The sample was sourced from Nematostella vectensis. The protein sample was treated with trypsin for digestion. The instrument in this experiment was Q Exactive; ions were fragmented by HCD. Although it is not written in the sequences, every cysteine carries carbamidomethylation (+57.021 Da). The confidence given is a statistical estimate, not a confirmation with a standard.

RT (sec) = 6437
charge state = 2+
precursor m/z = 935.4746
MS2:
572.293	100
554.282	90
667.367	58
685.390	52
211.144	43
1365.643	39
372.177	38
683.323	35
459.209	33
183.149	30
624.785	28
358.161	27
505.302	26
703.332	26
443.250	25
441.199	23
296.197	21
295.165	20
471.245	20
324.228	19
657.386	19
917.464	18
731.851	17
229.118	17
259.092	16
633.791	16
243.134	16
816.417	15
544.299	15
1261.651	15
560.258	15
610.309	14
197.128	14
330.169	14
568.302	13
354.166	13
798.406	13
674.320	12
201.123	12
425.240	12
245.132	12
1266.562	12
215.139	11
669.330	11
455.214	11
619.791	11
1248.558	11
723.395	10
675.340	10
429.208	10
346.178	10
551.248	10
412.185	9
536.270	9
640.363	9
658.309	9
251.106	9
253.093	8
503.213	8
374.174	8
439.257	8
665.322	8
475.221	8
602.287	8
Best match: HDAEIVHTESFVPILY
Certainty: 85%
Modified residues: none | Calculated mass: 1868.9309 Da | Bonds covered: 7 of 15 | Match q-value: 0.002 | Cleavage: one end was not made by the enzyme | Order not fixed by the main ion series: H1-D2, A3-V6, H7-S10, L15-Y16
Labelled peaks: 1365.64 (b12); 683.32 (b12(2+)); 624.79 (b11-H2O(2+)); 505.30 (y4); 295.17 (y2); 324.23 (int. PIL); 731.85 (b13(2+)); 633.79 (b11(2+)); 560.26 (b10(2+)); 674.32 (b12-H2O(2+)); 1248.56 (b11-H2O); 551.25 (b10-H2O(2+)); 253.09 (b2); 665.32 (b6)